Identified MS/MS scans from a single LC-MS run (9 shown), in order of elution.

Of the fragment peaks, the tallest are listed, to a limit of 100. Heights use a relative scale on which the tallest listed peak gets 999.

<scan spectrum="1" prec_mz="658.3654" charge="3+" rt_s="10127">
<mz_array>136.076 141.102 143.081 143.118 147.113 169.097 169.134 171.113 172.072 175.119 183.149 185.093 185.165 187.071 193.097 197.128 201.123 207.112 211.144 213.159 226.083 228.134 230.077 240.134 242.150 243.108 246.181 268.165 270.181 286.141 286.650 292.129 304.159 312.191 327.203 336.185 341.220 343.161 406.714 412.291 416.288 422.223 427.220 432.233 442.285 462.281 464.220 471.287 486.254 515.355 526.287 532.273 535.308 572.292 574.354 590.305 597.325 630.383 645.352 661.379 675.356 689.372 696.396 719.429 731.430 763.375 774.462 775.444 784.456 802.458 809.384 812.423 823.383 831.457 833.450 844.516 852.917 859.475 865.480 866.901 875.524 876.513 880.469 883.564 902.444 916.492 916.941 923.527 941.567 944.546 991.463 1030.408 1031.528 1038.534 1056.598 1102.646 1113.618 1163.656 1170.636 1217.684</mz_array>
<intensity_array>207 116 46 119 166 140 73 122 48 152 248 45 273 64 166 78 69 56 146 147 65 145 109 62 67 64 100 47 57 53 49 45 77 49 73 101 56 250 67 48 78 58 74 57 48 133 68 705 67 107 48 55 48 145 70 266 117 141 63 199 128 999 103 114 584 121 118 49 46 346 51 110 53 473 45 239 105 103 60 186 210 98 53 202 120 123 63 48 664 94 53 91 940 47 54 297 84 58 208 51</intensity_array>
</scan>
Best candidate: RFQGTVLGGDPLTDVAVVK picked at isotope +1
Probability: 0.99
Peak identities: 143.118 int(LG-28), 147.113 y1, 171.113 int(LG), 183.149 int(PL-28), 185.165 int(VL-28), 201.123 int(TV), 211.144 int(PL), 213.159 int(VL), 228.134 int(LGG), 230.077 int(GGD), 246.181 y2, 270.181 int(VLG), 286.141 int(DVA), 286.650 b5-18^2, 312.191 int(PLT), 327.203 int(VLGG), 336.185 b6-18^2, 343.161 int(LGGD), 416.288 y4, 427.220 int(DPLT), 432.233 b3, 462.281 y9-18^2, 471.287 y9^2, 515.355 y5, 526.287 int(PLTDV), 572.292 b5-18, 590.305 b5, 597.325 int(PLTDVA), 630.383 y6, 661.379 a6, 689.372 b6, 731.430 y7, 774.462 a7, 802.458 b7, 844.516 y8, 859.475 b8, 916.492 b9, 941.567 y9, 1031.528 b10, 1056.598 y10, 1113.618 y11, 1170.636 y12

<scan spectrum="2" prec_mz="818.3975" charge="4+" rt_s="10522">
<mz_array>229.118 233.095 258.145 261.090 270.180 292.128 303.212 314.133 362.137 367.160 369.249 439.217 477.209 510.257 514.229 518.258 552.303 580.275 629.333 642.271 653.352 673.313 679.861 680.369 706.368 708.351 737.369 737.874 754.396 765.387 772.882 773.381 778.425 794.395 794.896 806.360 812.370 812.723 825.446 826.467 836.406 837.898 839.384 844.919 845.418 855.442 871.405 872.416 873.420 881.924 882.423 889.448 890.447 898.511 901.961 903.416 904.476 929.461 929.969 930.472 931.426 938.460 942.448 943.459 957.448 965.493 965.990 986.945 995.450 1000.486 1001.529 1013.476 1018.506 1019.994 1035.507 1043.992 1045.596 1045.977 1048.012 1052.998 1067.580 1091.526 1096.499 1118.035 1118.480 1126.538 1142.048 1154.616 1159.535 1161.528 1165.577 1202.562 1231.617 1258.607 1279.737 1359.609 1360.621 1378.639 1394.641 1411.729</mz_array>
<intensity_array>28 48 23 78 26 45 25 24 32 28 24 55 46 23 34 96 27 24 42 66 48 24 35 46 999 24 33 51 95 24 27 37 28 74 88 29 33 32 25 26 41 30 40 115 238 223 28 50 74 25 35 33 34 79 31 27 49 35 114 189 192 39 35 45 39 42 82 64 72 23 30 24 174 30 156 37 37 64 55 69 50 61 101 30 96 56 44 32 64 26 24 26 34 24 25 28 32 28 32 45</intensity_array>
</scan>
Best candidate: EDAGPTAHPVKPAEYQAIDNFYTTTIYEK picked at isotope +1
Probability: 0.90
Peak identities: 258.145 y2-18, 439.217 y3, 552.303 y4, 642.271 b7, 653.352 y5, 737.369 y6-17, 754.396 y6, 773.381 b15-18^2, 837.898 b16-17^2, 839.384 b23^3, 844.919 y14-18^2, 845.418 y14-18^2 13C, 855.442 y7, 873.420 b17-17^2, 881.924 b17^2, 882.423 b17^2 13C, 929.461 b18-18^2, 929.969 b18-18^2 13C, 930.472 b18-18^2 13C2, 938.460 b18^2, 957.448 b10-18, 1000.486 y8-18, 1018.506 y8, 1043.992 b20-18^2, 1052.998 b20^2, 1118.035 b21-17^2, 1126.538 b21^2, 1165.577 y9, 1258.607 b23^2, 1394.641 y11

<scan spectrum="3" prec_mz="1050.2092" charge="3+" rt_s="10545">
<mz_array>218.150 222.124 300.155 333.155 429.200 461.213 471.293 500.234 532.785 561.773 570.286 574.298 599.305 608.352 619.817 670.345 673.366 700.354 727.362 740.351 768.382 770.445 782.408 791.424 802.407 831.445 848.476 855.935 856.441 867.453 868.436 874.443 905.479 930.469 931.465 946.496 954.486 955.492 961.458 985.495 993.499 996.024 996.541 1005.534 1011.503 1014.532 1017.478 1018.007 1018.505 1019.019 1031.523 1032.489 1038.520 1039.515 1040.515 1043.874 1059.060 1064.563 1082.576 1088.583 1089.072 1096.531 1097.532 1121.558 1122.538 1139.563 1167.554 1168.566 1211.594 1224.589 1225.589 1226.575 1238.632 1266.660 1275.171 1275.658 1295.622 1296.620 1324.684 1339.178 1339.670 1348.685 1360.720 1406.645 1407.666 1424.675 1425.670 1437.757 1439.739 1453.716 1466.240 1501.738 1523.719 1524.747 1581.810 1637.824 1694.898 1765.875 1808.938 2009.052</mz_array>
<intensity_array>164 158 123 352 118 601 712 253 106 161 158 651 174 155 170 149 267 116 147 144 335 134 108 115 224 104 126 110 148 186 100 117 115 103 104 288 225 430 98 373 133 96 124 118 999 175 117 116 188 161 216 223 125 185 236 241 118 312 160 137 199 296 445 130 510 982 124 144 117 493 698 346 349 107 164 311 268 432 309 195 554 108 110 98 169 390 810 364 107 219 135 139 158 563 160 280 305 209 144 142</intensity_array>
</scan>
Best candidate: GLEEAVTERPELLSGLNTVQGSVC[+57.0215]HPGVAK picked at isotope +1
Probability: 0.99
Peak identities: 218.150 y2, 300.155 b3, 429.200 b4, 471.293 y5, 500.234 b5, 561.773 y11-17^2, 570.286 y11^2, 599.305 b6, 608.352 y6, 619.817 y12^2, 670.345 y13^2, 700.354 b7, 727.362 y14^2, 768.382 y7, 782.408 b15-18^2, 855.935 y17^2, 856.441 y17^2 13C, 867.453 y8, 946.496 b18-18^2, 954.486 y9, 955.492 b18^2, 985.495 b9, 993.499 y10-18, 996.024 b19-18^2, 1011.503 y10, 1043.874 prec-18^3, 1089.072 b21-17^2, 1121.558 y11-18, 1122.538 y11-17, 1139.563 y11, 1211.594 b11, 1238.632 y12, 1266.660 y24-17^2, 1275.171 y24^2, 1324.684 b12, 1339.178 b25^2, 1339.670 y13, 1437.757 b13, 1453.716 y14, 1581.810 b15, 1694.898 b16, 1808.938 b17, 2009.052 b19

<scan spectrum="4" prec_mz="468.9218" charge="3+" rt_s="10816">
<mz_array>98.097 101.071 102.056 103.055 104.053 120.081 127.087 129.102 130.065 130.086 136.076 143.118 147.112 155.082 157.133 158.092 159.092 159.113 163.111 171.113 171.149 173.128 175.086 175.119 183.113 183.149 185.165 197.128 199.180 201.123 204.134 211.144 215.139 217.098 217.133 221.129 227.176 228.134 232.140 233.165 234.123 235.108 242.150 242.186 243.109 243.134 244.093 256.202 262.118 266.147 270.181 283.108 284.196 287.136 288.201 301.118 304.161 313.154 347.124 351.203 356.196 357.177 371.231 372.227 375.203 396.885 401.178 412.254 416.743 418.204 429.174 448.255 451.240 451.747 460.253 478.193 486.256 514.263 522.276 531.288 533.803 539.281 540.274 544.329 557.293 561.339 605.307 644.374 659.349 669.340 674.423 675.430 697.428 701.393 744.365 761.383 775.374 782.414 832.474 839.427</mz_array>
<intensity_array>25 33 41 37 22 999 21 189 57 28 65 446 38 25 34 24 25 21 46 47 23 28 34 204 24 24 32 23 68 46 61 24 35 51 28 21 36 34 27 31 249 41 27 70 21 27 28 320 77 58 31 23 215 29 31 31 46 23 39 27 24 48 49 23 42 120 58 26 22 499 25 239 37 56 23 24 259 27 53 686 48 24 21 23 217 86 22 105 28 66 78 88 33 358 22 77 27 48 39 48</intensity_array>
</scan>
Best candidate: [+57.0215]-ILSDAFGLINER
Probability: 0.90
Peak identities: 102.056 E immonium, 120.081 F immonium, 143.118 a1, 158.092 y1-17, 171.113 b1, 173.128 int(LS-28), 175.119 y1, 183.113 int(LS-18), 199.180 int(LI-28), 201.123 int(LS), 227.176 int(LI), 228.134 int(IN), 244.093 int(NE), 256.202 a2, 266.147 y4^2, 284.196 b2, 287.136 y2-17, 304.161 y2, 351.203 y6^2, 357.177 int(INE), 371.231 b3, 401.178 y3-17, 418.204 y3, 460.253 y8^2, 486.256 b4, 514.263 y4-17, 531.288 y4, 539.281 b5-18, 557.293 b5, 644.374 y5, 701.393 y6, 761.383 b7

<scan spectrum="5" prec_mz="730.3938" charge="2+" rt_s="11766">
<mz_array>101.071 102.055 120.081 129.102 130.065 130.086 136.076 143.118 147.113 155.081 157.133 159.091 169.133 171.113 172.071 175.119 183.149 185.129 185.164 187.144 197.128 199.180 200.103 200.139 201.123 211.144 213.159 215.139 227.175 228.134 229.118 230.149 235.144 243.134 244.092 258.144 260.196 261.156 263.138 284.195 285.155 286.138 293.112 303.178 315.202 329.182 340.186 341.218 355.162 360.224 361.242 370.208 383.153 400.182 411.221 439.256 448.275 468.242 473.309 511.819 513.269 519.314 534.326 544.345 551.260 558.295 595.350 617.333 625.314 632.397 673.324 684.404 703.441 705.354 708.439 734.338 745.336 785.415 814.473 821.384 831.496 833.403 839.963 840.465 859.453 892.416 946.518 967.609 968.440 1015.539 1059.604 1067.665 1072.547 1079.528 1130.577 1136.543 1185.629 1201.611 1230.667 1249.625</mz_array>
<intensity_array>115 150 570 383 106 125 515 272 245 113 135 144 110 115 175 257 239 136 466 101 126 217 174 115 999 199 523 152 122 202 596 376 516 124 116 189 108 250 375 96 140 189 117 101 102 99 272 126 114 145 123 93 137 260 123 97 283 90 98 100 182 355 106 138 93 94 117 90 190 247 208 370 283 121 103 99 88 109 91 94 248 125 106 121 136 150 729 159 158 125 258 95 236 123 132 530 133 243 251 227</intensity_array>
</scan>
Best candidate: DLGNLDQALASTLK picked at isotope +1
Probability: 0.99
Peak identities: 101.071 Q immonium, 129.102 y1-18, 130.086 y1-17, 147.113 y1, 201.123 a2, 229.118 b2, 258.144 a3, 260.196 y2, 285.155 int(LGN), 286.138 b3, 361.242 y3, 383.153 b4-17, 400.182 b4, 448.275 y4, 513.269 b5, 519.314 y5, 632.397 y6, 814.473 y8-17, 831.496 y8, 946.518 y9, 1059.604 y10, 1230.667 y12

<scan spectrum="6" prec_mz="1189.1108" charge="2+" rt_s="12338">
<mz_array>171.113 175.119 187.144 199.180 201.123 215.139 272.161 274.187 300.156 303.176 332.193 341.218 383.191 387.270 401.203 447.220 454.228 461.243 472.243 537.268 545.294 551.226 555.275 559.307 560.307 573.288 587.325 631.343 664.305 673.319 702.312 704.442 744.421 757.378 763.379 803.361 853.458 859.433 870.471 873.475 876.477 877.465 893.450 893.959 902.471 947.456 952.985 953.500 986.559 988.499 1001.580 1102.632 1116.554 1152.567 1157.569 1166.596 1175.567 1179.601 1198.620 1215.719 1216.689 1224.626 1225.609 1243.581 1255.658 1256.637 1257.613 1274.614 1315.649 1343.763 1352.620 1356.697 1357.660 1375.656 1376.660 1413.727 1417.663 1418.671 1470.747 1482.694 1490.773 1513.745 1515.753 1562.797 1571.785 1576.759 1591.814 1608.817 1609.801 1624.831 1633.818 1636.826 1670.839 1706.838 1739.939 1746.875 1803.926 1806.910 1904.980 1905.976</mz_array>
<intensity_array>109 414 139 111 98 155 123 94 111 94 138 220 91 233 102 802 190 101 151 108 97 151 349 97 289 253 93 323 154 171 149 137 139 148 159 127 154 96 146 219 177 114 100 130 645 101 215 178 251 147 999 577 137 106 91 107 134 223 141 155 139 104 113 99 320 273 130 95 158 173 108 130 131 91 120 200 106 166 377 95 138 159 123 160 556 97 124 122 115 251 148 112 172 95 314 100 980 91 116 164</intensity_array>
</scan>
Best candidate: GLETATPDTM[+15.9949]QLTPAEAFVLVR picked at isotope +1
Probability: 0.98
Peak identities: 171.113 b2, 175.119 y1, 272.161 a3, 274.187 y2, 300.156 b3, 383.191 b4-18, 387.270 y3, 401.203 b4, 454.228 b5-18, 472.243 b5, 545.294 a6, 555.275 b6-18, 573.288 b6, 702.312 int(PDTM[+15.9949]QL), 704.442 y6, 870.471 y16-64^2, 893.450 y16-18^2, 893.959 y16-17^2, 902.471 y16^2, 952.985 y17^2, 988.499 y18^2, 1001.580 y9, 1102.632 y10, 1179.601 prec-18^2, 1215.719 y11, 1274.614 b12, 1343.763 y12, 1375.656 b13, 1376.660 b13 13C, 1739.939 y16-64, 1803.926 y16, 1904.980 y17, 1905.976 y17 13C

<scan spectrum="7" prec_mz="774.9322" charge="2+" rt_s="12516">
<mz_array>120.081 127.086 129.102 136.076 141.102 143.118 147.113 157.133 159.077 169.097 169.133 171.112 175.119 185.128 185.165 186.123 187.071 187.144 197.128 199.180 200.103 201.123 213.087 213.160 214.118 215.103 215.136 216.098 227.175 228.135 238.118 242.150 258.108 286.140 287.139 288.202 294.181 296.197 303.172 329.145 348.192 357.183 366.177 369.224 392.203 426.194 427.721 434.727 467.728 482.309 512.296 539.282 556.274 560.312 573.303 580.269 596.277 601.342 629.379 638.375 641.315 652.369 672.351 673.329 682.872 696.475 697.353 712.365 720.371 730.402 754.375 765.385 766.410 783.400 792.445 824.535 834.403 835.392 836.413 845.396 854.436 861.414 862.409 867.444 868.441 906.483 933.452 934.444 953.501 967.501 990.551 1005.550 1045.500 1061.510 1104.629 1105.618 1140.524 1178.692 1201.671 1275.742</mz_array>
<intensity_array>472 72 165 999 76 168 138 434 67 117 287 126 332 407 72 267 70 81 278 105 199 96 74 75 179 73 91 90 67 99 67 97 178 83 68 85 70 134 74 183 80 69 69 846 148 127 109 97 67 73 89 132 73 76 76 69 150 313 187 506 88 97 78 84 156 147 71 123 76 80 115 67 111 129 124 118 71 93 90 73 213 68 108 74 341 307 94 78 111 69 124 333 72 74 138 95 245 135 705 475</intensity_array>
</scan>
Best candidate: ALYPVVNYFIPPR
Probability: 0.99
Peak identities: 120.081 F immonium, 136.076 Y immonium, 157.133 a2, 175.119 y1, 185.128 b2, 296.197 int(PVV), 348.192 b3, 369.224 y3, 482.309 y4, 573.303 int(PVVNY), 601.342 y10^2, 629.379 y5, 682.872 y11^2, 720.371 int(PVVNYF), 792.445 y6, 906.483 y7, 1005.550 y8, 1104.629 y9, 1201.671 y10

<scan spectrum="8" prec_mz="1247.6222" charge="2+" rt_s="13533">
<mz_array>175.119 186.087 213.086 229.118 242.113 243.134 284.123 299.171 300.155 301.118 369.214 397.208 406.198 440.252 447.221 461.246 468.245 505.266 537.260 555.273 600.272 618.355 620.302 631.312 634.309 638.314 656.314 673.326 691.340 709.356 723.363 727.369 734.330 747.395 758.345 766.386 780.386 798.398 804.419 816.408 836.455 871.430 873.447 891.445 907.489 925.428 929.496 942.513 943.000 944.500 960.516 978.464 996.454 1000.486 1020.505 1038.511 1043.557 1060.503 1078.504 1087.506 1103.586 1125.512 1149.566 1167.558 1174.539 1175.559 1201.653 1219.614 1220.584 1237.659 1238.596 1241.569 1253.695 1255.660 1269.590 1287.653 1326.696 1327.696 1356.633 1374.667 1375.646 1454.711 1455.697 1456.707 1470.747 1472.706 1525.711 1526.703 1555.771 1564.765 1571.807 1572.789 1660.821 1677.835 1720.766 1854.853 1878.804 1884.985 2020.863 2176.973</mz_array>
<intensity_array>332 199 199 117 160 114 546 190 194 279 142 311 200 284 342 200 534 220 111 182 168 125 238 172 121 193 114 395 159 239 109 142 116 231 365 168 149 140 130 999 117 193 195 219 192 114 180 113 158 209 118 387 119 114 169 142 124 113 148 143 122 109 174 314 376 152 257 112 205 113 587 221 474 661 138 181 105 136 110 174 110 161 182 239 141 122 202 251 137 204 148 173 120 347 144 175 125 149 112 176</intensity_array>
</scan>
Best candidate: LEYVLEGSFEAPSAAIPDALASTAA picked at isotope +1
Probability: 0.99
Peak identities: 243.134 b2, 284.123 int(PDA), 300.155 int(LEG), 397.208 int(AIPD), 406.198 b3, 440.252 int(PSAAI), 468.245 int(PDALA), 505.266 b4, 618.355 b5, 747.395 b6, 798.398 y9-18, 804.419 b7, 816.408 y9, 873.447 b8-18, 891.445 b8, 929.496 y10, 1020.505 b9-18, 1038.511 b9, 1149.566 b10-18, 1167.558 b10, 1220.584 b11-18, 1237.659 y14-18, 1238.596 b11, 1255.660 y14, 1326.696 y15, 1327.696 y15 13C, 1564.765 b15, 1677.835 b16

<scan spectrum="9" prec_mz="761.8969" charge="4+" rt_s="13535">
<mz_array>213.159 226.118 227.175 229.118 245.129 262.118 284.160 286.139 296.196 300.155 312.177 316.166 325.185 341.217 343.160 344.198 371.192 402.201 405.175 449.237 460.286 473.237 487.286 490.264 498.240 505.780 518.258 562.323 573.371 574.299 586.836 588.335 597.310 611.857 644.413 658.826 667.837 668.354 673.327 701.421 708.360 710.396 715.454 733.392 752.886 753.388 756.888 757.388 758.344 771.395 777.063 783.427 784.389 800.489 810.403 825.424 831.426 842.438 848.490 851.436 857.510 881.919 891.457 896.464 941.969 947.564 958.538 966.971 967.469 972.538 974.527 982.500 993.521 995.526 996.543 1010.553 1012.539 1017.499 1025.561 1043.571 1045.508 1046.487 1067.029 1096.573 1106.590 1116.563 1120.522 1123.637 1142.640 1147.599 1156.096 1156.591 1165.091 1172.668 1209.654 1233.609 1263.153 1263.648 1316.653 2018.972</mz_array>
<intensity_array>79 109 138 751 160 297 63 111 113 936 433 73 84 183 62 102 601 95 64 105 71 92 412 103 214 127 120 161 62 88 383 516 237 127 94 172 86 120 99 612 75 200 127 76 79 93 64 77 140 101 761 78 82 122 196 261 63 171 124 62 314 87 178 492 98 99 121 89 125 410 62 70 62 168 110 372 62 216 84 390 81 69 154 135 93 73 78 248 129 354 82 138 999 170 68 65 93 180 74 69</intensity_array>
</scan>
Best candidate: DLAAFPVPVVTGLGHEDDLTVADLVADHR picked at isotope +2
Probability: 0.99
Peak identities: 213.159 int(LV), 229.118 b2, 245.129 int(FP), 286.139 int(VAD), 296.196 int(VPV), 300.155 b3, 312.177 y2, 316.166 int(AFP), 344.198 int(FPV), 371.192 b4, 490.264 a5, 498.240 y4, 518.258 b5, 597.310 y5, 710.396 y6, 756.888 prec-18^4, 777.063 y22^3, 825.424 y7, 842.438 y24^3, 881.919 y16^2, 891.457 y25^3, 896.464 y8, 966.971 y18^2, 967.469 y18^2 13C, 995.526 y9, 1017.499 y19^2, 1067.029 y20^2, 1096.573 y10, 1116.563 y21^2, 1156.096 y22-18^2, 1156.591 y22-18^2 13C, 1165.091 y22^2, 1209.654 y11, 1263.153 y24^2, 1263.648 y24^2 13C

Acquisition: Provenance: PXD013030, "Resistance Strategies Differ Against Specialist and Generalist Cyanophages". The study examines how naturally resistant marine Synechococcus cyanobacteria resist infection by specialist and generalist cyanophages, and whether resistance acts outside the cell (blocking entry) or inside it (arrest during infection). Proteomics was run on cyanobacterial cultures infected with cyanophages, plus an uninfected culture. Conditions of this sample: organism: Synechococcus; treatment: uninfected. The protease used was trypsin. These are HCD spectra acquired on Q Exactive.